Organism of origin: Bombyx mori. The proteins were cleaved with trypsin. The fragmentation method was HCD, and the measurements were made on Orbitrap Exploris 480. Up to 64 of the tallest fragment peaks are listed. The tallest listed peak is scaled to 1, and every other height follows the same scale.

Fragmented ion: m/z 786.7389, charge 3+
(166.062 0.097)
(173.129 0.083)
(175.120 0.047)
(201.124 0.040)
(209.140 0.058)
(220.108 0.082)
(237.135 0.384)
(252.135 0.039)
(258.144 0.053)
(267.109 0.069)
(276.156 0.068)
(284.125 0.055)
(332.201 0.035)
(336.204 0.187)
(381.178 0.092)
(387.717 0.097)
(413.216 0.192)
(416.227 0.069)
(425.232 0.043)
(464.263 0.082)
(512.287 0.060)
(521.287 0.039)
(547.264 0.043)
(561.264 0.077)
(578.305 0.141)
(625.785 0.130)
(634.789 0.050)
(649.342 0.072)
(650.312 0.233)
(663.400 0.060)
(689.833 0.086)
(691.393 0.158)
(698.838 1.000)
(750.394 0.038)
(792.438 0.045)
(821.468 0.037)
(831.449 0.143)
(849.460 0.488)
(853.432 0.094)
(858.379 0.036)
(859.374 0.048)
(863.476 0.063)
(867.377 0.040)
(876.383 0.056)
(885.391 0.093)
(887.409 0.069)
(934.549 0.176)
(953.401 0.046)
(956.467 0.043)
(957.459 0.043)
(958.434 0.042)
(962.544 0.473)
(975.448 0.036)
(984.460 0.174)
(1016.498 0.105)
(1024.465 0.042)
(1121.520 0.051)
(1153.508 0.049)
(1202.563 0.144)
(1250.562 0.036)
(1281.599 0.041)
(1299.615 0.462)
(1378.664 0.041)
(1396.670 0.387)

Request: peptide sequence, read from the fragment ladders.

The 3+ precursor at m/z 786.7389 corresponds to a neutral mass of 2357.195 Da.

y series, read from the C-terminus, starting from water plus a proton (19.018):
y2 276.156: +257.138 = a gap that fits E + K, or R + T (order open)
y3 413.216: +137.060 = H
y4 512.287: +99.071 = V
y5 649.342: +137.055 = H
y7 853.432: +204.090 = a gap that fits F + G (order open)
y8 1016.498: +163.066 = Y
y? 1202.563: +186.065 = a gap that fits W, or A + D, or E + G (order open)
y? 1299.615: +97.052 = P
y? 1396.670: +97.055 = P
MH+ exceeds the last y ion by 961.53, corresponding to residues not identified by this step

b ladder (N-terminus first), start = proton (1.007):
b2 237.135: +236.128 = a gap that fits H + V (order open)
b3 336.204: +99.069 = V
b4 464.263: +128.059 = Q
b5 521.287: +57.024 = G
b6 578.305: +57.018 = G
b7 691.393: +113.088 = L/I
b8 792.438: +101.045 = T
b9 849.460: +57.022 = G
b10 962.544: +113.084 = L/I

Combined: (236.128 Da)VQGGLTGLPP(186.065 Da)Y(204.090 Da)HVH(257.138 Da). These steps give only the mass of each gap. Read L as L or I.

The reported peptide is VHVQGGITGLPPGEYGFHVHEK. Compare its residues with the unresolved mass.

VH accounts for the 236.128 gap (calc. 236.127).
GE accounts for the 186.065 gap (calc. 186.064).
GF accounts for the 204.090 gap (calc. 204.090).
EK accounts for the 257.138 gap (calc. 257.138).
Calculated mass 2357.192 Da; observed 2357.195 Da.

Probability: 0.99
Marked peaks: {"209.14": "a2", "237.14": "b2", "252.14": "internal-PPG", "258.14": "y2-18", "267.11": "internal-HE", "276.16": "y2", "284.13": "internal-PGE", "336.20": "b3", "381.18": "internal-PPGE", "387.72": "b8-18^2", "413.22": "y3", "416.23": "b9-18^2", "425.23": "b9^2", "464.26": "b4", "512.29": "y4", "521.29": "b5", "578.31": "b6", "649.34": "y5", "650.31": "y11^2", "663.40": "a7", "689.83": "y12-18^2", "691.39": "b7", "698.84": "y12^2", "792.44": "b8", "821.47": "a9", "831.45": "b9-18", "849.46": "b9", "853.43": "y7", "934.55": "a10", "962.54": "b10", "1016.50": "y8", "1202.56": "y10", "1281.60": "y11-18", "1299.62": "y11", "1378.66": "y12-18", "1396.67": "y12"}